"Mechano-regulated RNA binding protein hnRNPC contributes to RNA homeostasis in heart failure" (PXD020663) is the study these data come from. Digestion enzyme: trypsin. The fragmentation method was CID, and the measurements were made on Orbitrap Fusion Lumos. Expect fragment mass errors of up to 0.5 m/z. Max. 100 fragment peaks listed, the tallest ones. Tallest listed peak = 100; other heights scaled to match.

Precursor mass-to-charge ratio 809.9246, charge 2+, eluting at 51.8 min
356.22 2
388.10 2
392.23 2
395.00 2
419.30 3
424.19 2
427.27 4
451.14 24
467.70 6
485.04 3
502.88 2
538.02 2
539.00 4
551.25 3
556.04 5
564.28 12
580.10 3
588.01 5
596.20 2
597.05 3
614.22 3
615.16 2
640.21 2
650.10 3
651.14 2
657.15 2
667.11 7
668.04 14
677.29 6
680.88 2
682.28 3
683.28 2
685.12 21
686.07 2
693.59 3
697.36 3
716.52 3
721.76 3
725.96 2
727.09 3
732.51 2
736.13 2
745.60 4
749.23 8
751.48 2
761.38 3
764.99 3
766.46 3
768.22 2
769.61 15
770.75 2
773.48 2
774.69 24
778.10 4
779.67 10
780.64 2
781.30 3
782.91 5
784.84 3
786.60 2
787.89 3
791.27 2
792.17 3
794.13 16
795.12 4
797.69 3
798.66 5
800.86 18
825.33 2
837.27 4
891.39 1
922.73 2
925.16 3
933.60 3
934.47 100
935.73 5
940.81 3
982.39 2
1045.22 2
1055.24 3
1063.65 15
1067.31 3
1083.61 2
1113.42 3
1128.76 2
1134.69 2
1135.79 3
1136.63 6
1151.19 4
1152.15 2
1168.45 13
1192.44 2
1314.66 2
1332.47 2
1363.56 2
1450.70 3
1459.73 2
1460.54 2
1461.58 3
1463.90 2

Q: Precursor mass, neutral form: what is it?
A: A neutral mass of 1617.835 Da follows from (m/z − 1.00728) × 2.

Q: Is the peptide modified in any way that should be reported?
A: Yep: carbamidomethylation on C9 and a TMTpro tag on K12.

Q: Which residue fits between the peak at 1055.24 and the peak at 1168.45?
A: Gap 113.21: leucine or isoleucine (L/I), residue mass 113.08.

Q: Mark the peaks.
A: 934.47 = y5, 451.14 = y1, 774.69 = y11^2+, 685.12 = b7, 800.86 = precursor-18^2+, 1063.65 = y6, 668.04 = b7-17, 1168.45 = b11, 564.28 = y2, 667.11 = b7-18, 677.29 = y3, 556.04 = b6, 539.00 = b6-17, 837.27 = y4, 925.16 = b9-17, 1055.24 = b10, 1450.70 = y10, 1192.44 = y7, 686.07 = b7 M+1

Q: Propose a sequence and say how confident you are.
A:
* APSGNEEPC(cam)LLK(tmtpro): very strong